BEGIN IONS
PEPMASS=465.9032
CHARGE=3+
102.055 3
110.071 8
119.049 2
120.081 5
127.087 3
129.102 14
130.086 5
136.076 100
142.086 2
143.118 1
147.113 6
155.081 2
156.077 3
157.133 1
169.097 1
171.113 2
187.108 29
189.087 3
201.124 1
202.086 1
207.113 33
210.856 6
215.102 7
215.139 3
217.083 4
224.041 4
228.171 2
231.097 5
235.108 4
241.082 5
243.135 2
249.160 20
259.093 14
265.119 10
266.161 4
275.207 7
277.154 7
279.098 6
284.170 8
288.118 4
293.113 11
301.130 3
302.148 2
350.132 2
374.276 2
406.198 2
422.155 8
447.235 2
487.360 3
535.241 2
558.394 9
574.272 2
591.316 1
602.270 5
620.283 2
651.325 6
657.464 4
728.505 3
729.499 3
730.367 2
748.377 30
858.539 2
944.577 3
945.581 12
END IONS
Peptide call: LYEELPGFYHK
P(correct): 0.99
Mods: none
Theoretical neutral mass: 1394.6871 Da
Bond coverage: 8 of 10
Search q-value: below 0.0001
Protein match: CCA-adding enzyme (cca, P42977)
Protein positions: 220-230
Neutral mass: 1394.688 Da
Residues whose order the peaks leave open: L1-Y2, G7-F8
Matched peaks: immonium Y 136.076 | y6 748.377 | a2 249.160 | y1-H2O 129.102 | internal EE 259.093 | internal YE 293.113 | internal YE-CO 265.119 | y2 284.170 | internal YEE 422.155 | immonium H 110.071 | b2 277.154 | y1 147.113 | y5 651.325 | internal PGFYH 602.270 | internal EE-CO 231.097 | y1-NH3 130.086 | immonium F 120.081 | internal EE-H2O 241.082 | y2-H2O 266.161 | internal EL-CO 215.139 | immonium E 102.055 | internal PG-CO 127.087 | internal YH 301.130 | b3 406.198 | b4 535.241 | internal PGF 302.148 | internal PG 155.081 | y3 447.235 | internal EL 243.135

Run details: This sample is of Bacillus subtilis subsp. subtilis str. 168 origin. Sample details: strain: 168. Enzyme: trypsin. Measurements were performed with Q Exactive as the instrument.